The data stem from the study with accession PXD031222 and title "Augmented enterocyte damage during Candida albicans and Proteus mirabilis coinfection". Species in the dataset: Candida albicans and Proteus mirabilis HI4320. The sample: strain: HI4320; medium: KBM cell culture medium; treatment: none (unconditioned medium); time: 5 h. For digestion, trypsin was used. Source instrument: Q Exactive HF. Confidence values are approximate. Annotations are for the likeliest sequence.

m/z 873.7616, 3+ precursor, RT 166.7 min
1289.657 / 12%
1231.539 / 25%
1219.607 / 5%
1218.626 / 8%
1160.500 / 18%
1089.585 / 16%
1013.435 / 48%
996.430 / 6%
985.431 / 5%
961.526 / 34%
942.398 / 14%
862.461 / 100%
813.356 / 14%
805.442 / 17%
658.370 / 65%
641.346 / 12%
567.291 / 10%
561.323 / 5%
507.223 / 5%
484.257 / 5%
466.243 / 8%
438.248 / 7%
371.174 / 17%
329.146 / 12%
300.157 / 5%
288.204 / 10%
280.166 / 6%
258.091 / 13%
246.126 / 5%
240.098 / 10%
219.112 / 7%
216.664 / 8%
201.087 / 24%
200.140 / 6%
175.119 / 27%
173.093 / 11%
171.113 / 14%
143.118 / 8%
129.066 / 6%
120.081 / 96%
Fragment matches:
mz,ion
175.119,y1
288.204,y2
561.323,y4
658.370,y5
805.442,y6
862.461,y7
961.526,y8
1089.585,y9
1218.626,y10
1289.657,y11
466.243,b5
567.291,b6
813.356,b8
942.398,b9
1013.435,b10
507.223,b10++
1160.500,b11
1231.539,b12
641.346,y5-NH3
438.248,a5
143.118,GI-CO internal
171.113,GI internal
173.093,EA-CO internal
201.087,EA internal
219.112,AF internal
258.091,PC(cam) internal
300.157,VAE internal
329.146,AEQ internal
371.174,PC(cam)I internal
484.257,PC(cam)II internal
120.081,immonium F
Proposed peptide: SGIAHTMDEAFAVAEQVGFPC(cam)IIR
Reliability: 99%
Other possibilities: none in contention
Modifications: carbamidomethylation on C21
Molecular formula: C115H179N31O35S2
Calculated mass: 2618.2621 Da
Explained intensity: 92%
Precursor neutral mass: 2618.263 Da
Order taken from the database: S1-H5, M7-D8, C21-I22